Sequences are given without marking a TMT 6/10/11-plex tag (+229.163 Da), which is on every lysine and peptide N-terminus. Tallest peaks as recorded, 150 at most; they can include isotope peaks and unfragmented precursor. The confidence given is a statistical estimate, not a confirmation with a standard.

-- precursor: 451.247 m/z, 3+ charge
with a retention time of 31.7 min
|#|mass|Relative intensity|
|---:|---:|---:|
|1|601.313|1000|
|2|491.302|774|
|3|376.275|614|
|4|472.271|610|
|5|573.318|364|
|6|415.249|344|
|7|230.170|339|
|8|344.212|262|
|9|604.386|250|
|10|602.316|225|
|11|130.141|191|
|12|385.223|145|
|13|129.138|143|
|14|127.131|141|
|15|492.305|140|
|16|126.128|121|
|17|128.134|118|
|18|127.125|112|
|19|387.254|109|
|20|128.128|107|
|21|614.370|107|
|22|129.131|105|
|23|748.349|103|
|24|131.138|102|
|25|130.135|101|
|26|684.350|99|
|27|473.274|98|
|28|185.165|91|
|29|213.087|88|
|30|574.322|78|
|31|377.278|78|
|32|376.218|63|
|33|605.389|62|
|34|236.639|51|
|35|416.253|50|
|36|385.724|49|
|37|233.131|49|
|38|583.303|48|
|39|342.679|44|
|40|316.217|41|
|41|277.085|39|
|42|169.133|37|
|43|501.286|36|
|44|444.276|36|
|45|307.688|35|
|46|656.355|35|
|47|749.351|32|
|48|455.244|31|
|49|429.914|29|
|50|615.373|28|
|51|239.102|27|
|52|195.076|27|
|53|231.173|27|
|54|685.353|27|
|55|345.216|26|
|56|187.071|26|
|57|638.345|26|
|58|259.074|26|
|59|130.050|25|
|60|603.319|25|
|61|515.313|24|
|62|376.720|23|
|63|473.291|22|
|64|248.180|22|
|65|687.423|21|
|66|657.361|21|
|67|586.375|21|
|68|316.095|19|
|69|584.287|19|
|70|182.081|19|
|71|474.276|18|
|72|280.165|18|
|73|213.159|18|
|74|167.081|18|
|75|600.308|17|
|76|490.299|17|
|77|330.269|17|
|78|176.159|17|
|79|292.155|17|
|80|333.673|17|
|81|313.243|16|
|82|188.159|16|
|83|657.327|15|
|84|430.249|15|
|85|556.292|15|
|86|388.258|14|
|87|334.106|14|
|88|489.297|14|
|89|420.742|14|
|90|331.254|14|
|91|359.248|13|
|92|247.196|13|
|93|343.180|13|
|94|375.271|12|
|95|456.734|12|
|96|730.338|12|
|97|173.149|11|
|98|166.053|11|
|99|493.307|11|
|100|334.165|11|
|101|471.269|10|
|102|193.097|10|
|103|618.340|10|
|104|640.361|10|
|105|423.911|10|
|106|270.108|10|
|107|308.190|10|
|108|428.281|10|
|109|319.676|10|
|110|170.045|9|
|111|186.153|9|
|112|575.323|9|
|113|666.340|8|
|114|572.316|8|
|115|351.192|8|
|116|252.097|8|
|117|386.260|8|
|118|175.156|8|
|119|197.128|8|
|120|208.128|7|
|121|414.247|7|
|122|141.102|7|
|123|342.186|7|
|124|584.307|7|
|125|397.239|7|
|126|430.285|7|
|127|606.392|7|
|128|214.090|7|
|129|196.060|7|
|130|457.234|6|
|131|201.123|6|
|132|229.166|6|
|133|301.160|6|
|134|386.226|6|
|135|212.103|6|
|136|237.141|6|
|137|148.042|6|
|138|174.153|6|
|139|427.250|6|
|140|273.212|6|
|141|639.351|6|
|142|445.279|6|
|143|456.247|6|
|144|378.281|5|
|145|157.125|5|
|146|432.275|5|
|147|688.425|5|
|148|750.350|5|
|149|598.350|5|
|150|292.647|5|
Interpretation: NAGEM(ox)IDK
Conf.: confident
Calculated monoisotopic mass: 1350.7219 Da
Cleavages seen: 7 of 7
From protein: ATP synthase subunit gamma, mitochondrial (ATPsyngamma, O01666)
Location: 262-269
Organism: Drosophila melanogaster
Measured neutral mass: 1350.719 Da
Order not fixed by the main ion series: none
Marked peaks: 126.13: tag reporter, 127.13: tag reporter, 127.13: tag reporter, 128.13: tag reporter, 128.13: tag reporter, 129.13: tag reporter, 129.14: tag reporter, 130.14: tag reporter, 130.14: tag reporter, 131.14: tag reporter, 187.07: internal-GE, 230.17: cleaved tag, 231.17: cleaved tag M+1, 259.07: internal-EM(ox)-H2O, 277.09: internal-EM(ox), 316.10: internal-GEM(ox)-H2O, 316.22: a1, 334.11: internal-GEM(ox), 344.21: b1, 345.22: b1 M+1, 359.25: y1-NH3, 376.22: y4(2+), 376.28: y1, 376.72: y4(2+) M+1, 377.28: y1 M+1, 378.28: y1 M+2, 387.25: a2, 388.26: a2 M+1, 397.24: b2-H2O, 415.25: b2, 416.25: b2 M+1, 429.91: parent-CH4SO(3+), 430.25: parent-CH4SO(3+) M+1, 444.28: a3, 445.28: a3 M+1, 455.24: b3-NH3, 456.25: b3-NH3 M+1, 472.27: b3, 473.27: b3 M+1, 473.29: y2-H2O, 474.28: b3 M+2, 491.30: y2, 492.31: y2 M+1, 493.31: y2 M+2, 573.32: a4, 574.32: a4 M+1, 575.32: a4 M+2, 583.30: b4-H2O, 584.29: b4-NH3, 584.31: b4-H2O M+1, 586.38: y3-H2O, 601.31: b4, 602.32: b4 M+1, 603.32: b4 M+2, 604.39: y3, 605.39: y3 M+1, 606.39: y3 M+2, 684.35: b5-CH4SO, 685.35: b5-CH4SO M+1, 687.42: y4-CH4SO, 688.43: y4-CH4SO M+1, 730.34: b5-H2O, 748.35: b5, 749.35: b5 M+1, 750.35: b5 M+2

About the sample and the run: The sample was sourced from Drosophila melanogaster. Sample conditions: run type: fraction series; strain: w1118; material: thorax (skeletal muscle), male; mixed conditions: age 1 week and 8 weeks; fraction: 3. Peptides were produced with trypsin as the protease. Instrument: Orbitrap Fusion; fragmentation: HCD.